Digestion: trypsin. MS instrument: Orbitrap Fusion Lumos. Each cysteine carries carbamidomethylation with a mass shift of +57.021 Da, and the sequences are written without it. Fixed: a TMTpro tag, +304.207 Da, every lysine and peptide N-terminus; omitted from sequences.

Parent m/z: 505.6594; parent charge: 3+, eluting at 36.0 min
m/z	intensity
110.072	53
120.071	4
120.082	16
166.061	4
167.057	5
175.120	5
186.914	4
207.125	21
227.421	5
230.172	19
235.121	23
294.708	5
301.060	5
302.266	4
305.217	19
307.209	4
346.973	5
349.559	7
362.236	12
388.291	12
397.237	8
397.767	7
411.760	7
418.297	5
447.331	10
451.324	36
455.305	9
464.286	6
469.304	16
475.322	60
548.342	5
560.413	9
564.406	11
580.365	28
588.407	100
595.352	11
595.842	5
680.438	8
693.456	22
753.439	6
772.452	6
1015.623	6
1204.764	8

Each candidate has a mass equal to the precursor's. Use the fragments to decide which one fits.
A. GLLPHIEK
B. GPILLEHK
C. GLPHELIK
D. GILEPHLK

Candidate A, GLLPHIEK. Matched fragment ions of the b and y series: 8 for A, 2 for B, 4 for C and 6 for D.

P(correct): 0.99
Explained peaks: 110.072 Imm-H, 207.125 internal PH-CO, 235.121 internal PH, 305.217 whole tag, 362.236 b1, 411.760 b5++, 447.331 a2, 451.324 y1, 464.286 y5++, 475.322 b2, 560.413 a3, 580.365 y2, 588.407 b3, 693.456 y3